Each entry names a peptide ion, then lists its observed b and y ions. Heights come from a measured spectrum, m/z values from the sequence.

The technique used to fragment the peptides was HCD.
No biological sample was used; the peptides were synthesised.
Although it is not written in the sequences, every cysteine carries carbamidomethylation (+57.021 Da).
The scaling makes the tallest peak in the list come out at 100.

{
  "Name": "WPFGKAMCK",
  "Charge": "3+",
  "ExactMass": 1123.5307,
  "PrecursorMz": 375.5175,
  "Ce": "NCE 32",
  "m_z": [147.113,255.114,284.139,307.143,319.162,347.672,421.207,438.184,469.733,488.229,509.221,637.316,694.337,841.406],
  "intensity": [32,26,2,100,6,11,23,49,22,1,70,13,75,49],
  "label": ["y1","y4^2","b2","y2","y5^2","y6^2","y7^2","y3","y8^2","b4","y4","y5","y6","y7"]
}

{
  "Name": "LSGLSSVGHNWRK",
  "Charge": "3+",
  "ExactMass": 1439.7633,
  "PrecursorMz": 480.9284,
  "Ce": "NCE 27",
  "m_z": [147.113,201.123,258.145,399.212,448.746,492.262,535.778,592.320,620.831,664.347,797.417,983.517,1070.549],
  "intensity": [10,15,6,3,2,4,20,8,73,100,7,2,2],
  "label": ["y1","b2","b3","y6^2","y7^2","y8^2","y9^2","y10^2","y11^2","y12^2","y6","y8","y9"]
}

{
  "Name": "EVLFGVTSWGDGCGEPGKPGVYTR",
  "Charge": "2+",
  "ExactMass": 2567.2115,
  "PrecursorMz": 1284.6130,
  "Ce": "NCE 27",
  "m_z": [175.119,229.118,276.167,342.202,439.230,489.271,538.298,546.292,595.320,645.361,689.333,692.373,746.408,820.468,833.440,868.396,911.912,962.436,974.542,1011.971,1019.520,1040.481,1103.584,1114.016,1160.606,1170.557,1191.568,1220.092,1248.589,1320.636,1377.658,1492.685,1549.706,1594.684,1735.786,1822.818,1876.853,1923.865],
  "intensity": [8,12,5,14,10,3,2,11,3,12,3,100,6,3,3,3,3,11,73,3,4,15,4,17,7,14,9,3,3,3,35,5,23,10,7,9,3,10],
  "label": ["y1","b2","y2","b3","y3","b4","y4","b5","y5","b6","y13^2","y6","b7","y7","b8","y16^2","y17^2","y18^2","y9","y19^2","b9","y20^2","y10","y21^2","y11","y22^2","b11","y23^2","b12","y12","y13","y14","y15","b15","y16","y17","b18","y18"]
}

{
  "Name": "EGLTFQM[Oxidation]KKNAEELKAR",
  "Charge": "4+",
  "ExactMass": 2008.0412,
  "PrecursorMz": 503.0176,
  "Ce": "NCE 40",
  "m_z": [175.119,187.071,187.629,244.171,246.156,300.155,308.692,353.537,373.214,374.251,396.235,401.203,408.732,445.247,465.754,487.335,487.933,529.801,536.956,548.271,570.638,593.849,616.378,667.366,731.396,745.420,804.930,816.457,855.454,930.500,1058.595,1186.690],
  "intensity": [68,28,5,31,70,2,6,1,7,100,3,4,10,4,12,69,3,24,15,4,8,21,60,13,4,30,2,27,1,39,18,6],
  "label": ["y1","b2","y3^2","y4^2","y2","b3","y5^2","y9^3","y6^2","y3","y10^3","b4","y7^2","y11^3","y8^2","y4","y12^3","y9^2","y13^3","b5","y14^3","y10^2","y5","y11^2","y12^2","y6","y13^2","y7","y14^2","y8","y9","y10"]
}

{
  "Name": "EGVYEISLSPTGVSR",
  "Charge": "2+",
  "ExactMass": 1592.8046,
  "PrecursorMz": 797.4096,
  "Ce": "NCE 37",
  "m_z": [175.119,187.071,262.151,286.140,418.241,449.203,519.289,578.246,616.341,703.373,704.378,816.457,903.489,1016.573,1145.616,1308.679],
  "intensity": [16,32,8,26,7,5,4,3,43,61,19,31,100,55,25,15],
  "label": ["y1","b2","y2","b3","y4","b4","y5","b5","y6","y7","y13^2","y8","y9","y10","y11","y12"]
}

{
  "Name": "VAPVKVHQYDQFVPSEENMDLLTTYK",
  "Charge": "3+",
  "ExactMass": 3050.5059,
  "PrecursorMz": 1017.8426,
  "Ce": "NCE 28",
  "m_z": [147.113,171.113,268.166,512.271,633.336,706.870,738.440,756.404,770.864,853.467,984.507,1098.550,1227.593,1229.565,1356.635,1412.732,1443.667,1511.801,1540.720],
  "intensity": [10,9,11,13,14,25,9,14,54,14,12,7,8,7,8,13,13,29,100],
  "label": ["y1","b2","b3","y4","b11^2","b12^2","y6","b13^2","y13^2","y7","y8","y9","y10","y20^2","y11","b12","y12","b13","y13"]
}

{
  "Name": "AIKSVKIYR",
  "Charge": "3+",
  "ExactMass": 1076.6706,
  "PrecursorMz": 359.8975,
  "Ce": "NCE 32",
  "m_z": [175.119,185.128,226.137,250.166,290.184,313.223,338.182,339.719,383.235,400.255,447.282,451.266,499.324,503.824,579.361,678.430,765.462,893.557],
  "intensity": [67,8,1,2,13,3,86,4,20,9,44,100,3,6,60,31,90,4],
  "label": ["y1","b2","y3^2","b5^2","y4^2","b3","y2","y5^2","y6^2","b4","y7^2","y3","b5","y8^2","y4","y5","y6","y7"]
}

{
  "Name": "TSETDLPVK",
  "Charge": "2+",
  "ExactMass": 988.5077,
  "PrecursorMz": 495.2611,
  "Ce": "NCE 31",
  "m_z": [147.113,189.087,246.181,318.130,343.234,456.318,571.345,672.393,801.435,888.467],
  "intensity": [94,82,6,5,100,35,21,59,78,37],
  "label": ["y1","b2","y2","b3","y3","y4","y5","y6","y7","y8"]
}